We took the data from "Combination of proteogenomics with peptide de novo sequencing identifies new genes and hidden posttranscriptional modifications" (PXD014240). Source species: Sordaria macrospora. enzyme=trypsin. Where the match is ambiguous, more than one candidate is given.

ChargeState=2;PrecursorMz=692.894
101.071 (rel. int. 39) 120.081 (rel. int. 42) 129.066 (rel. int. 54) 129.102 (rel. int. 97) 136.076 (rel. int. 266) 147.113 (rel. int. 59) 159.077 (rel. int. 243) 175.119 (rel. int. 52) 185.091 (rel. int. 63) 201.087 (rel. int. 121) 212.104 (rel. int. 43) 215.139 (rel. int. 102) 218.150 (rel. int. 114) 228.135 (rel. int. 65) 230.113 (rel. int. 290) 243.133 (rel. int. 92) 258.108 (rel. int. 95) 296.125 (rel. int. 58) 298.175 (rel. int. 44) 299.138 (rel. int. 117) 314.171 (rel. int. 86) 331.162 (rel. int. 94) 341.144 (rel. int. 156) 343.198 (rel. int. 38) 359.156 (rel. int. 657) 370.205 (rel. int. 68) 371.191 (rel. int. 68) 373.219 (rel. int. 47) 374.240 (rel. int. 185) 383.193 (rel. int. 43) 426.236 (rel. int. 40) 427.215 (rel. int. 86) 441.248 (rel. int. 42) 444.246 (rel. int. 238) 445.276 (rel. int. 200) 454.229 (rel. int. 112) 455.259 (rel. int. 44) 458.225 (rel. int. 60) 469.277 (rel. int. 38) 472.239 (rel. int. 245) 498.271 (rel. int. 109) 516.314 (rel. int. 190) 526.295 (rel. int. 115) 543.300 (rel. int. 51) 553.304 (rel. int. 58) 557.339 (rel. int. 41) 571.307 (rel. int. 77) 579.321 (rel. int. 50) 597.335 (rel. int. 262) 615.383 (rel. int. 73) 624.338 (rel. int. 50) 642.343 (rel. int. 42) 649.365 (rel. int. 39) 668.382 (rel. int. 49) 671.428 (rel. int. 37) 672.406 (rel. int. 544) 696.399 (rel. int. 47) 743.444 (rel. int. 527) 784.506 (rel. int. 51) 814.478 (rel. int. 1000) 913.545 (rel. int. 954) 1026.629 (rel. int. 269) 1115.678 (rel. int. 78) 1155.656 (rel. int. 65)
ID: TGAEIVAAGVAAGVAK (confidence 99%)
Chemical formula: C60H105N17O20
Monoisotopic mass: 1383.7722 Da
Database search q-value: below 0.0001
Protein's organism: Sordaria macrospora
Assignments:
- y1, 147.113
- y2, 218.150
- y4, 374.240
- y5, 445.276
- y6, 516.314
- y7, 615.383
- y8, 672.406
- y9, 743.444
- y10, 814.478
- y11, 913.545
- y12, 1026.629
- b2, 159.077
- b3, 230.113
- b4, 359.156
- b5, 472.239
- b6, 571.307
- b7, 642.343
- y1-H2O, 129.102
- b3-H2O, 212.104
- b4-H2O, 341.144
- b5-H2O, 454.229
- b6-H2O, 553.304
- b7-H2O, 624.338
- a4, 331.162
- a5, 444.246
- internal GA-CO, 101.071
- internal GA, 129.066
- internal AE, 201.087
- internal EI-CO, 215.139
- internal AGV, 228.135
- internal EI, 243.133
- internal GAE, 258.108
- internal AEI, 314.171
- internal GAEI, 371.191